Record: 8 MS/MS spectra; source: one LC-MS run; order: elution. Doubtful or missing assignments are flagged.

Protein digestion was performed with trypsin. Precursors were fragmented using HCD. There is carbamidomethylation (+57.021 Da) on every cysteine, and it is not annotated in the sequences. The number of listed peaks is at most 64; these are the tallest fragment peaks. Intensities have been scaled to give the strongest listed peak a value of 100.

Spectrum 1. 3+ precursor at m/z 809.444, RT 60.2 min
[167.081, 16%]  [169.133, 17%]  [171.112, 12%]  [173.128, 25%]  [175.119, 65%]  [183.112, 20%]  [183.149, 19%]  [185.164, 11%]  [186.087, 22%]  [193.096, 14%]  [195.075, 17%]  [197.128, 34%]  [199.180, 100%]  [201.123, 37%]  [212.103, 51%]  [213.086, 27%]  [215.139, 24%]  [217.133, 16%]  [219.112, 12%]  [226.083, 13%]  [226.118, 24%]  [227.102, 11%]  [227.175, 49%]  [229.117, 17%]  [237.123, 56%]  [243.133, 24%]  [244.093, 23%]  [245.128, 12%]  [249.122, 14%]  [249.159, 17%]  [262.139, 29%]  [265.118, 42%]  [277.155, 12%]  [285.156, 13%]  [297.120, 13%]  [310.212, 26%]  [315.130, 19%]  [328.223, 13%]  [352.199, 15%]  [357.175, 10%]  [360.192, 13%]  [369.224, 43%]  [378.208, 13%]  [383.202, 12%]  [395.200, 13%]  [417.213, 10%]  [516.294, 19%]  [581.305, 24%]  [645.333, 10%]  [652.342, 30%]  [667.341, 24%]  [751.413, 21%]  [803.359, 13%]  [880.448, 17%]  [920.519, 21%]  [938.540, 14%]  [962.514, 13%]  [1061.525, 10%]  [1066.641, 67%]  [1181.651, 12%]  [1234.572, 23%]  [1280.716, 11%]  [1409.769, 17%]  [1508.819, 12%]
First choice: LITYLENAVEVDPERPVLIDK [fairly high, 90%]
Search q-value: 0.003
Observed mass: 2425.310 Da
Fragment ions:
* 199.180 = a2
* 227.175 = b2
* 262.139 = y2
* 285.156 = int. NAV
* 297.120 = int. ENA-H2O
* 310.212 = b3-H2O
* 315.130 = int. ENA
* 328.223 = b3
* 357.175 = int. LEN
* 383.202 = int. PER
* 1181.651 = y10
* 1280.716 = y11
* 1409.769 = y12
* 1508.819 = y13

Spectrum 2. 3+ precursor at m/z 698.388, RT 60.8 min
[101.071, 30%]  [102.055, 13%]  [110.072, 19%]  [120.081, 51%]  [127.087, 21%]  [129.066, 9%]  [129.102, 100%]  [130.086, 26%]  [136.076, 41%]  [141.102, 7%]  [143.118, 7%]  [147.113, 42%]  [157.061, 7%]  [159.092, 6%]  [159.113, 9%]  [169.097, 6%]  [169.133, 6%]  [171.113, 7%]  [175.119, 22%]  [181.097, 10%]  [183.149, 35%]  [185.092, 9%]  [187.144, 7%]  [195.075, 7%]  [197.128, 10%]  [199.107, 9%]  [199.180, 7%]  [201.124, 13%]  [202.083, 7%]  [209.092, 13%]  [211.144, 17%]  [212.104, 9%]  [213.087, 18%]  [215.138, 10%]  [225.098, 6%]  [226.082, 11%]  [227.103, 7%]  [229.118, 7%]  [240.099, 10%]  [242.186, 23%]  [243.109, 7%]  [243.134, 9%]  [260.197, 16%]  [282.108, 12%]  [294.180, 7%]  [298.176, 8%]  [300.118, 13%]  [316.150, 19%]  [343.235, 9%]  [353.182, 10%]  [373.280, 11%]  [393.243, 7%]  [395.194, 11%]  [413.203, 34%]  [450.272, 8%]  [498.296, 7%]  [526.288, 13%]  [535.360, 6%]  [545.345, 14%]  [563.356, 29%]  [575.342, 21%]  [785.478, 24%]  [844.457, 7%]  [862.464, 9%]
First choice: EPIKLPDSVQNSPISDLLK [fairly high, 90%]
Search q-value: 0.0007
Observed mass: 2092.142 Da
Fragment ions:
* 101.071 = Q immonium
* 102.055 = a1
* 129.102 = y1-H2O
* 130.086 = y1-NH3
* 147.113 = y1
* 187.144 = y3(2+)
* 199.107 = a2
* 209.092 = b2-H2O
* 227.103 = b2
* 242.186 = y2-H2O
* 260.197 = y2
* 282.108 = int. PDS-H2O
* 298.176 = int. SPI
* 300.118 = int. PDS
* 316.150 = int. ISD
* 373.280 = y3
* 393.243 = y7(2+)
* 413.203 = int. LPDS
* 450.272 = b4-H2O
* 526.288 = int. PISDL
* 563.356 = b5-H2O
* 575.342 = y5
* 785.478 = y7
* 862.464 = b8-H2O

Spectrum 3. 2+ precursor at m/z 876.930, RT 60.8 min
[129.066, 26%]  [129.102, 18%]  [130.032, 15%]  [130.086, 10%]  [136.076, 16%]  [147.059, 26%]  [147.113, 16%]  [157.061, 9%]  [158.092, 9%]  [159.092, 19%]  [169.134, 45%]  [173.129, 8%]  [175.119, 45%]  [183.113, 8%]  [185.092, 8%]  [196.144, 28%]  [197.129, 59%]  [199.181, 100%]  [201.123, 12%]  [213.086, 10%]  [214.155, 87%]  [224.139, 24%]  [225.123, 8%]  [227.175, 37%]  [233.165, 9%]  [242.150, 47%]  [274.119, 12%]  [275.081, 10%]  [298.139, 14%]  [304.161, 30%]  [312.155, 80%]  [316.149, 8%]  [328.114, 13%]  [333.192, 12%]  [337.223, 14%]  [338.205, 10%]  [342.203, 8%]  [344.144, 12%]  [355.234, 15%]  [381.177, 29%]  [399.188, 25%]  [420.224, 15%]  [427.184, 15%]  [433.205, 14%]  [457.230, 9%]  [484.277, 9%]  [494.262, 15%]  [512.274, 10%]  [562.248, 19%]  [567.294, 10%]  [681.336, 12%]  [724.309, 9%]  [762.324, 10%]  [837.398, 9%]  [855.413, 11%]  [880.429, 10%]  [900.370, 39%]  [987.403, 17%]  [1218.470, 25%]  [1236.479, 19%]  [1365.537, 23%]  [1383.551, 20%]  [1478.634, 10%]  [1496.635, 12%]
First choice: QIILNCMAQNFSWK [high, 99%]
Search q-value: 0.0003
Observed mass: 1751.845 Da
Fragment ions:
* 129.102 = y1-H2O
* 130.086 = y1-NH3
* 147.113 = y1
* 159.092 = W immonium
* 214.155 = a2
* 224.139 = b2-H2O
* 225.123 = b2-NH3
* 242.150 = b2
* 333.192 = y2
* 337.223 = b3-H2O
* 338.205 = b3-NH3
* 355.234 = b3
* 420.224 = y3
* 567.294 = y4
* 681.336 = y5
* 880.429 = y7

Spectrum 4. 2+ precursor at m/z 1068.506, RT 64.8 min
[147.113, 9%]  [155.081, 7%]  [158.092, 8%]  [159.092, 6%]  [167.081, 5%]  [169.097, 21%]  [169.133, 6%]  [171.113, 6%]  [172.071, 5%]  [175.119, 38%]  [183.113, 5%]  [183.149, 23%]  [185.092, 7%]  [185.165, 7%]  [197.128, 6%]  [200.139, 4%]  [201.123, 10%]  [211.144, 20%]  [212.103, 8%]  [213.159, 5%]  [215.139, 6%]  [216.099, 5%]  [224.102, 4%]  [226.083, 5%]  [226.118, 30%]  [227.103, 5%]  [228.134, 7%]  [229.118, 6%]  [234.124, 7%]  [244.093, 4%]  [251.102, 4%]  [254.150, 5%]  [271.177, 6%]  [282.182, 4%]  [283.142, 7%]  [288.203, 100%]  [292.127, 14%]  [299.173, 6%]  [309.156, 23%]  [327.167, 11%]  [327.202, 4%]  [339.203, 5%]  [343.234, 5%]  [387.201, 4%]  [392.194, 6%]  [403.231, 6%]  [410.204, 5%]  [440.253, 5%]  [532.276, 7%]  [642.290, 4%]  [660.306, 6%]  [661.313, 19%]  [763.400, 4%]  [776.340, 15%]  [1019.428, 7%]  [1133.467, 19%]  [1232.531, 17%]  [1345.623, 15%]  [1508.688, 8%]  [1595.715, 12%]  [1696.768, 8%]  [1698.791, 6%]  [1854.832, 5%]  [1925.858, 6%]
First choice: IPAGTTSYLVNQDDEEDLR [low, 50%]; alternatively LPAGTTSYLVNQDDEEDLR [low, 50%]
The sequence fits with Ile and with Leu.
Observed mass: 2134.997 Da
Fragment ions under the best match:
* 158.092 = y1-NH3
* 169.097 = int. PA
* 175.119 = y1
* 183.149 = a2
* 185.165 = int. LV-CO
* 201.123 = int. DL-CO
* 211.144 = b2
* 213.159 = int. LV
* 216.099 = int. QD-CO
* 226.118 = int. PAG
* 229.118 = int. DL
* 244.093 = int. QD
* 251.102 = int. SY
* 271.177 = y2-NH3
* 282.182 = b3
* 288.203 = y2
* 327.167 = int. PAGT
* 327.202 = int. LVN
* 339.203 = b4
* 403.231 = y3
* 440.253 = b5
* 532.276 = y4
* 661.313 = y5
* 776.340 = y6
* 1019.428 = y8
* 1133.467 = y9
* 1232.531 = y10
* 1345.623 = y11
* 1508.688 = y12
* 1595.715 = y13
* 1696.768 = y14
* 1854.832 = y16
* 1925.858 = y17

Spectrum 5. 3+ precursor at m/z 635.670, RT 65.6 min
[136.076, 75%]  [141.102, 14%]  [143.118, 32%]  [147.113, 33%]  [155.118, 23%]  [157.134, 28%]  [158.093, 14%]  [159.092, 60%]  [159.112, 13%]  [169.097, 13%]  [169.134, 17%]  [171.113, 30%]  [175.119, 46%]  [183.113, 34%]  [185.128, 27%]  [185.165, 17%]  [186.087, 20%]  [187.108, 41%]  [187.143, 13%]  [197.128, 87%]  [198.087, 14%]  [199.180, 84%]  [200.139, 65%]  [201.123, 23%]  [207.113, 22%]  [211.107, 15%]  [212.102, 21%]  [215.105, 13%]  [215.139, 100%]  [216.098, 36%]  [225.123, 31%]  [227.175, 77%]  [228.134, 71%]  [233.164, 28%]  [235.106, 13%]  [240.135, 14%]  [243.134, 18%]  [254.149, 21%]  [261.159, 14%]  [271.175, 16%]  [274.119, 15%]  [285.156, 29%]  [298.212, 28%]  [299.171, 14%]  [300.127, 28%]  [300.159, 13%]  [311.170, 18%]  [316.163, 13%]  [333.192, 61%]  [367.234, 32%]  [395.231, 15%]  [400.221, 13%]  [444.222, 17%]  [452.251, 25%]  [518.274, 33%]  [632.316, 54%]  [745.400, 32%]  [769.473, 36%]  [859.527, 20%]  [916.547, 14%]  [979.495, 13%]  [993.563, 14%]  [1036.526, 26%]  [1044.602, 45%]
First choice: EIGLGATNIGSFINGQWK [high, 99%]
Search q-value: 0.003
Observed mass: 1903.988 Da
Fragment ions:
* 147.113 = y1
* 159.092 = W immonium
* 215.139 = a2
* 225.123 = b2-H2O
* 228.134 = int. GLG
* 243.134 = b2
* 285.156 = int. NIG
* 299.171 = int. GLGA
* 300.159 = b3
* 316.163 = y2-NH3
* 333.192 = y2
* 395.231 = b4-H2O
* 400.221 = int. ATNI
* 444.222 = y3-NH3
* 452.251 = b5-H2O
* 518.274 = y4
* 632.316 = y5
* 745.400 = y6
* 979.495 = y8
* 1036.526 = y9

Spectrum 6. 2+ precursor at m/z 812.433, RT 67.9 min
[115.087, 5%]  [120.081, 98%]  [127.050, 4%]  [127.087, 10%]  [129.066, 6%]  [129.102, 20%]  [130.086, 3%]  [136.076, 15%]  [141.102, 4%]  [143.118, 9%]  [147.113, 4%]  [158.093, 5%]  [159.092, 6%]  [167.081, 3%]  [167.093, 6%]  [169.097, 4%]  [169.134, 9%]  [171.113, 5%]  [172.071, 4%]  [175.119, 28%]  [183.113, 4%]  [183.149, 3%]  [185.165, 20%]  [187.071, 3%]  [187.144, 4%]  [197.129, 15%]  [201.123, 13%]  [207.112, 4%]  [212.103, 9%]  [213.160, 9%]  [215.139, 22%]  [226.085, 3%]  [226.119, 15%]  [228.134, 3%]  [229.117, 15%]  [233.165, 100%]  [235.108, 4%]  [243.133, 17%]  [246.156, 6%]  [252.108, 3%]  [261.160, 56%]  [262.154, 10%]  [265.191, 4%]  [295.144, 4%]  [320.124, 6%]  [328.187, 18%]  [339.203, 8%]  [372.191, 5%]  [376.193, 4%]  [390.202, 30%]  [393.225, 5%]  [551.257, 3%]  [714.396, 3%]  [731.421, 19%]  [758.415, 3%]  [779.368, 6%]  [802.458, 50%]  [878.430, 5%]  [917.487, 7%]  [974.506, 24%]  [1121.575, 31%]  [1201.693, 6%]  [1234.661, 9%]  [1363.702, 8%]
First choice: FIEIFGDAPQLFAR [high, 99%]
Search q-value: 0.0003
Observed mass: 1622.851 Da
Fragment ions:
* 120.081 = F immonium
* 141.102 = int. AP-CO
* 158.093 = y1-NH3
* 169.097 = int. AP
* 175.119 = y1
* 187.071 = int. DA
* 215.139 = int. IE-CO
* 226.119 = int. PQ
* 233.165 = a2
* 243.133 = int. IE
* 246.156 = y2
* 261.160 = b2
* 320.124 = int. FGD
* 339.203 = int. PQL
* 372.191 = b3-H2O
* 390.202 = b3
* 393.225 = y3
* 714.396 = y6-NH3
* 731.421 = y6
* 802.458 = y7
* 917.487 = y8
* 974.506 = y9
* 1121.575 = y10
* 1234.661 = y11
* 1363.702 = y12

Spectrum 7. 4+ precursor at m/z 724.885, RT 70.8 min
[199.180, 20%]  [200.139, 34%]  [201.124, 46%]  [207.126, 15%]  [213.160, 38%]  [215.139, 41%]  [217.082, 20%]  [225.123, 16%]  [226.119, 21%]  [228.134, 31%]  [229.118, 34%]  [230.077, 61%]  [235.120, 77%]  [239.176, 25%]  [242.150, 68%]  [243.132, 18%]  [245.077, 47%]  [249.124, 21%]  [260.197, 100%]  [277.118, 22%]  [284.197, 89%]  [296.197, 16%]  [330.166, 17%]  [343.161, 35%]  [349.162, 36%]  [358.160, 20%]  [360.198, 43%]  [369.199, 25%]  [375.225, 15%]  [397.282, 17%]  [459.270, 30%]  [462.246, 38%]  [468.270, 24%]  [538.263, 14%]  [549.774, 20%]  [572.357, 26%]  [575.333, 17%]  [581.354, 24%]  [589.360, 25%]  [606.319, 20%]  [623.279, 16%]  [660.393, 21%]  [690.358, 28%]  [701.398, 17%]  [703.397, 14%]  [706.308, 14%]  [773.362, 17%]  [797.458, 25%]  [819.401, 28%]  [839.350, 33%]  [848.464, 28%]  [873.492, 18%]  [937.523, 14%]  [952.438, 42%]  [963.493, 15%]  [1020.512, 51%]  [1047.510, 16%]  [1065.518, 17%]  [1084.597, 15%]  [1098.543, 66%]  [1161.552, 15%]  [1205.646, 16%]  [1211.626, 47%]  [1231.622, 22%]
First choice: GILQPHNLIDELDNILGEDHATLDLK [fairly high, 90%]
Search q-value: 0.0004
Observed mass: 2895.511 Da
Fragment ions:
* 260.197 = y2
* 284.197 = b3
* 330.166 = int. TLD
* 343.161 = int. LDN
* 349.162 = int. PHN
* 358.160 = int. IDE
* 375.225 = y3
* 462.246 = int. PHNL
* 549.774 = y10(2+)
* 575.333 = int. PHNLI
* 589.360 = y5
* 606.319 = y11(2+)
* 660.393 = y6
* 690.358 = int. PHNLID
* 797.458 = y7
* 873.492 = b8
* 1098.543 = y10
* 1211.626 = y11
Probable co-eluting peptide: ATFEEMDDFFDQIIVGHR (3+, m/z 724.00): y3 369.199, y4 468.270, y5 581.354, y8 937.523, y9 1084.597

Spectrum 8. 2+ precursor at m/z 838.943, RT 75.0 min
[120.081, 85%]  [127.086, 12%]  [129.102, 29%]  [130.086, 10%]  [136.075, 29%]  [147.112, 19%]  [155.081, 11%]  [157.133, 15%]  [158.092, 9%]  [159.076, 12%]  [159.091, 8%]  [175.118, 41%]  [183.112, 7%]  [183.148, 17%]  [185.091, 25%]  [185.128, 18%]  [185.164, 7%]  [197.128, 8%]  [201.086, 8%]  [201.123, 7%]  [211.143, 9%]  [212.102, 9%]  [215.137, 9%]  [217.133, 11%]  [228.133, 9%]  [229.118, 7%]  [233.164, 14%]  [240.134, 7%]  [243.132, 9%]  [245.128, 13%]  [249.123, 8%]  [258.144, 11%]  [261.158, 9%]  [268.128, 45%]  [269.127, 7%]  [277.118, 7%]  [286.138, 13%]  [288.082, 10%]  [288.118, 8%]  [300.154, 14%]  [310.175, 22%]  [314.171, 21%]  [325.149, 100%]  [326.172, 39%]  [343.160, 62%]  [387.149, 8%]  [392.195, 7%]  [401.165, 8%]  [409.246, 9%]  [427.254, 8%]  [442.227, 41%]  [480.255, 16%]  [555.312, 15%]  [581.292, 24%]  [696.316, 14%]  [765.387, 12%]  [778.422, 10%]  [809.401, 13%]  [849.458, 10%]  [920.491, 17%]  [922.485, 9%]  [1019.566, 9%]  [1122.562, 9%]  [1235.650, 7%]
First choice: [Acetyl]-AATGVLAEIIDGDVYK [high, 99%]
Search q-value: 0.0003
Observed mass: 1675.871 Da
Fragment ions:
* 129.102 = y1-H2O
* 130.086 = y1-NH3
* 136.075 = Y immonium
* 147.112 = y1
* 157.133 = int. LA-CO
* 159.076 = int. TG
* 185.091 = b2
* 185.128 = int. LA
* 201.086 = int. AE
* 201.123 = int. ID-CO
* 215.137 = int. EI-CO
* 229.118 = int. ID
* 243.132 = int. EI
* 258.144 = a3
* 268.128 = b3-H2O
* 286.138 = b3
* 288.082 = int. DGD
* 310.175 = y2
* 314.171 = int. LAE
* 325.149 = b4-H2O
* 343.160 = b4
* 387.149 = int. DGDV
* 401.165 = int. IDGD
* 409.246 = y3
* 427.254 = int. LAEI
* 442.227 = b5
* 555.312 = b6
* 581.292 = y5
* 696.316 = y6
* 809.401 = y7
* 922.485 = y8
* 1122.562 = y10
* 1235.650 = y11